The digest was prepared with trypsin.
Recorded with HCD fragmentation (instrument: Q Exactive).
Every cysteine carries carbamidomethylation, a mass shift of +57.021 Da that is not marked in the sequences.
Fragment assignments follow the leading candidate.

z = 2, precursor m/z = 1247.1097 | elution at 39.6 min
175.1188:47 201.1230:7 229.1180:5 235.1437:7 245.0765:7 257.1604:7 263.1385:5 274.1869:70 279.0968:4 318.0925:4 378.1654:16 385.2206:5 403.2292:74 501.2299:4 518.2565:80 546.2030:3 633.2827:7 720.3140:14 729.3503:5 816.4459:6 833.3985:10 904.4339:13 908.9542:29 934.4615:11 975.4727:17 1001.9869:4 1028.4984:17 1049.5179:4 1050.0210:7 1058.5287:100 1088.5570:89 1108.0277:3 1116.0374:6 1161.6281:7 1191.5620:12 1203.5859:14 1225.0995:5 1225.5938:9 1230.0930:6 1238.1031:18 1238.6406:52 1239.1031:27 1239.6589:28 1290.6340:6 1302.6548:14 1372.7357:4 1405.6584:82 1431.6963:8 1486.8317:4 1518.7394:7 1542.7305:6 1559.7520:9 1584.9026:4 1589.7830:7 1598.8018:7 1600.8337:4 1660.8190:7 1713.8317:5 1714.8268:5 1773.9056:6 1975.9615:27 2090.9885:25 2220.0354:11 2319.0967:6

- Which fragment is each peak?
  y(1) 175.1188
int LS 201.1230
int DL 229.1180
a(2) 235.1437
int DE 245.0765
y(2)-NH3 257.1604
b(2) 263.1385
y(2) 274.1869
int YD 279.0968
int SDD 318.0925
b(3) 378.1654
y(3)-H2O 385.2206
y(3) 403.2292
y(4)-NH3 501.2299
y(4) 518.2565
y(5) 633.2827
y(6) 720.3140
y(7) 833.3985
y(8) 904.4339
y(16)²⁺ 908.9542
b(8) 934.4615
y(9) 975.4727
y(18)²⁺ 1001.9869
y(19)-H2O²⁺ 1049.5179
y(19)-NH3²⁺ 1050.0210
y(19)²⁺ 1058.5287
y(10) 1088.5570
y(20)²⁺ 1116.0374
b(10) 1191.5620
y(11) 1203.5859
parent-H2O²⁺ 1238.1031
b(11) 1290.6340
y(12) 1302.6548
b(12) 1405.6584
y(13) 1431.6963
b(13) 1518.7394
y(14)-NH3 1542.7305
y(14) 1559.7520
b(14) 1589.7830
b(15) 1660.8190
b(16) 1773.9056
b(18) 1975.9615
b(19) 2090.9885
b(20) 2220.0354
b(21) 2319.0967

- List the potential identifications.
  VYDLGETRQEVDIAALSDDEVR
Estimated confidence: firm, 99%